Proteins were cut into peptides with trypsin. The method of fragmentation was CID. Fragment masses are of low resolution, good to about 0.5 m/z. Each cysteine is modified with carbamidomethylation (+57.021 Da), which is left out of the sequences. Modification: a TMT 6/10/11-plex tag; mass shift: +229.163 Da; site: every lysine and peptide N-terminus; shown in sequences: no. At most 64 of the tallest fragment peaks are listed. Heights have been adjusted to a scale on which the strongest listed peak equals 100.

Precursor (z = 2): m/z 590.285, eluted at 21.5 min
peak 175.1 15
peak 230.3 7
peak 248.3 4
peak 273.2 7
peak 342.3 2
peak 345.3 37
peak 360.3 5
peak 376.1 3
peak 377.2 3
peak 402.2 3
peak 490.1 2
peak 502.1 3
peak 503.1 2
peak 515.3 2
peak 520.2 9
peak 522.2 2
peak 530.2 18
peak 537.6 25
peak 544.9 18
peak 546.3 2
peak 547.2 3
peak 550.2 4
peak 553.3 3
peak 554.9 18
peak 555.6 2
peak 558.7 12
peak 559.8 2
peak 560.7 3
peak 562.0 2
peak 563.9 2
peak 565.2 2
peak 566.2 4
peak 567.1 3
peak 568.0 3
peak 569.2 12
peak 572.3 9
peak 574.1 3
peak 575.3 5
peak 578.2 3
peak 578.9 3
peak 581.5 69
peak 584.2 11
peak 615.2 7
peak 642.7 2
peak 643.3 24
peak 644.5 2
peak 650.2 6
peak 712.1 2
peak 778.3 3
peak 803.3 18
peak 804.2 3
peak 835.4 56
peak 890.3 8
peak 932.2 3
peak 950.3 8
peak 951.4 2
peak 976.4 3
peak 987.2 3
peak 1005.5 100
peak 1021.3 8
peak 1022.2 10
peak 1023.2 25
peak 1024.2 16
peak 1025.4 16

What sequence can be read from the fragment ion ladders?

The 2+ precursor ion, m/z 590.285, has neutral mass 1178.555 Da.

y series (read from the C-terminus; start 19.018, water plus a proton):
y1 175.1: +156.1 = R
y3 377.2: +202.1 = a mass that would fit A + M, or D + S, or T + T
y5 650.2: +273.0 = a mass that would fit C(+57.02) + L/I, or S + W
y6 778.3: +128.1 = Q
y7 835.4: +57.1 = G
Gap from the last y ion to MH+: 344.2 = D with the terminal +229.16

Reading the b ions from the N-terminus, with a proton (1.007) as the start:
b1 345.3: +344.3 = D with the terminal +229.16
b2 402.2: +56.9 = G
b3 530.2: +128.0 = Q
b4 643.3: +113.1 = L/I
b5 803.3: +160.0 = C(+57.02)
b6 890.3: +87.0 = S
b7 1005.5: +115.2 = D
Last b ion to whole peptide (MH+, less water): 156.1 = R

This spectrum was matched to DGQICSDR, which has a computed mass of 1178.555 Da. Telling L from I takes more than these masses.

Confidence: confident
Fragment assignments:
175.1	y1
377.2	y3
650.2	y5
778.3	y6
835.4	y7
345.3	b1
402.2	b2
530.2	b3
643.3	b4
803.3	b5
890.3	b6
1005.5	b7
273.2	y2-NH3
520.2	y4-NH3
502.1	a3
581.5	precursor-H2O^2
644.5	b4+i
804.2	b5+i